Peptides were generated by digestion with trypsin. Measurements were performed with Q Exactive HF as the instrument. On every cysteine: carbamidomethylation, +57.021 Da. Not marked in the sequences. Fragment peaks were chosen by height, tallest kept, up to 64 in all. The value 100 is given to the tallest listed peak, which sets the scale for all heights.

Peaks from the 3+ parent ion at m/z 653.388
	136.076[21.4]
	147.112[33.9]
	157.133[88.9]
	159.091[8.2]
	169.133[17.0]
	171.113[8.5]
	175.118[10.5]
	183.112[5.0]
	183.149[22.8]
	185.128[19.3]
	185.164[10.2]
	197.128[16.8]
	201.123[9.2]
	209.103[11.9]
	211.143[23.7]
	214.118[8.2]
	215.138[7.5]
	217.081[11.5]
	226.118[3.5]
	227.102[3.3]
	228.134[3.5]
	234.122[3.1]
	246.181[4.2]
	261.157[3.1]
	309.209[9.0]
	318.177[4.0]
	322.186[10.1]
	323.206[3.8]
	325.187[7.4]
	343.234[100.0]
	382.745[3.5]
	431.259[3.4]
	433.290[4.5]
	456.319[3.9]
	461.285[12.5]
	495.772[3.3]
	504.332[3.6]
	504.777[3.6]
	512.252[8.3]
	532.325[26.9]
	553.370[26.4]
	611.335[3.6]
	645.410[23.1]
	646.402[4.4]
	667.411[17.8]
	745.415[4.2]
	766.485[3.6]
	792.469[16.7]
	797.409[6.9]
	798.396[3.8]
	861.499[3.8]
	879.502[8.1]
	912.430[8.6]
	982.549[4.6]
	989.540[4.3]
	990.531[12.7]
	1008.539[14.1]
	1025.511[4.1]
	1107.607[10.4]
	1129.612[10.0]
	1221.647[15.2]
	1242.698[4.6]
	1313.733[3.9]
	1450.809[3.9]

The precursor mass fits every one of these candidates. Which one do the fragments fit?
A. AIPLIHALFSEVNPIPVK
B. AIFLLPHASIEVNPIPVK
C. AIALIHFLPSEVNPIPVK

AIPLIHALFSEVNPIPVK, listed as A. Matched b and y ions per candidate: 16 for A, 10 for B and 10 for C.

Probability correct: 0.99
Explained peaks: 147.112 = y1, 246.181 = y2, 343.234 = y3, 456.319 = y4, 553.370 = y5, 667.411 = y6, 766.485 = y7, 982.549 = y9, 1129.612 = y10, 1242.698 = y11, 1313.733 = y12, 1450.809 = y13, 185.128 = b2, 645.410 = b6, 323.206 = b6++, 532.325 = b10++, 157.133 = a2, 169.133 = internal PV-CO, 183.149 = internal IP-CO, 197.128 = internal PV, 209.103 = internal HA, 211.143 = internal IP, 214.118 = internal VN, 217.081 = internal SE, 261.157 = internal LF, 322.186 = internal IHA, 325.187 = internal NPI, 461.285 = internal PLIH